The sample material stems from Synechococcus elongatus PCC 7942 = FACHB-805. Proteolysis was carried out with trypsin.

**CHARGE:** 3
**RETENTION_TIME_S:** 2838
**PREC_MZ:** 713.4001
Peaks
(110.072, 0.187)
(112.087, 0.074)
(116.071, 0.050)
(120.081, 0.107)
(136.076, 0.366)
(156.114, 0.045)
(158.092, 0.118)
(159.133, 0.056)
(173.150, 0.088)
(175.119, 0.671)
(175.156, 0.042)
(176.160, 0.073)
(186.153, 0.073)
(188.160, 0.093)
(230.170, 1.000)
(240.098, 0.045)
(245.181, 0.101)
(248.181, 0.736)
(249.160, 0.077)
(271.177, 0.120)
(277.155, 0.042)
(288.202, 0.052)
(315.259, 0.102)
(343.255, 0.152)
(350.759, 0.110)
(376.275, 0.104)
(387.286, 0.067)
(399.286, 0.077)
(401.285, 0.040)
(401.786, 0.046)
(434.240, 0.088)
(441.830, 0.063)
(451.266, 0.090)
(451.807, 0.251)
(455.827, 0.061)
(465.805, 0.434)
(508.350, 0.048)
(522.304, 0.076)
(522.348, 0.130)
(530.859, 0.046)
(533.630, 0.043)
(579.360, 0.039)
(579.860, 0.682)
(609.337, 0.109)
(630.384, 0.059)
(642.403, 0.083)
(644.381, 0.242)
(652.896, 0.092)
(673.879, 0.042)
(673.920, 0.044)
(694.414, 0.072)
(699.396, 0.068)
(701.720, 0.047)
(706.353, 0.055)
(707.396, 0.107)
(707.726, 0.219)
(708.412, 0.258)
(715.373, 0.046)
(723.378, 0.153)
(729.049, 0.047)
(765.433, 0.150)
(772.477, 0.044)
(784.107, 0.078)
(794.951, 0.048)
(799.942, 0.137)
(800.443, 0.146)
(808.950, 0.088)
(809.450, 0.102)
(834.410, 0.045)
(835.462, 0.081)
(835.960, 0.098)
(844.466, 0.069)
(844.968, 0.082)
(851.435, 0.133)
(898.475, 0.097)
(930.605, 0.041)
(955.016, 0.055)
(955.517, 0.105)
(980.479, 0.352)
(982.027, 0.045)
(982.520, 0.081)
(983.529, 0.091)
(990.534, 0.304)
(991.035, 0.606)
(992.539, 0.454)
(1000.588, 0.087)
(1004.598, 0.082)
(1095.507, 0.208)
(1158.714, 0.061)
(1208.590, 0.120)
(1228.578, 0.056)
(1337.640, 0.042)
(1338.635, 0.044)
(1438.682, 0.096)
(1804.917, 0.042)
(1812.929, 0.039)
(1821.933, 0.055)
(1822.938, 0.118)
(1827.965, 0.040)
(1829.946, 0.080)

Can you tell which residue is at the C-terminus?
Arginine, R.

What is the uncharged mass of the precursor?
2137.178 Da, which is the difference m/z − 1.00728 multiplied by 3.

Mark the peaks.
immonium R-NH3 (112.087), immonium Y (136.076), y1-NH3 (158.092), y1 (175.119), whole tag (230.170), int(YL-CO) (249.160), y2-NH3 (271.177), int(YL) (277.155), y2 (288.202), a1 (315.259), b1 (343.255), b2++ (350.759), b3++ (401.285), y3-NH3 (434.240), y3 (451.266), b4++ (465.805), y4 (522.304), b5++ (522.348), b6++ (579.860), y5 (609.337), b7++ (644.381), y6-NH3 (706.353), prec-H2O+++ (707.396), prec-NH3+++ (707.726), b8++ (708.412), y6 (723.378), b9++ (765.433), b10-H2O++ (799.942), b10-NH3++ (800.443), b10++ (808.950), b10++ M+1 (809.450), y7-NH3 (834.410), b11-H2O++ (835.462), b11-NH3++ (835.960), b11++ (844.466), b11++ M+1 (844.968), y7 (851.435), y13++ (898.475), b4 (930.605), y8 (980.479), y9 (1095.507), b6 (1158.714), y10 (1208.590), y11 (1337.640), y11 M+1 (1338.635), y12 (1438.682)

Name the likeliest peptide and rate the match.
[TMT6plex]-LK[TMT6plex]TELDEQNSAYLR
Estimated confidence: very high, 99%

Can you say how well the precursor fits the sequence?
Expected m/z 713.4001; deviation 0.0 ppm.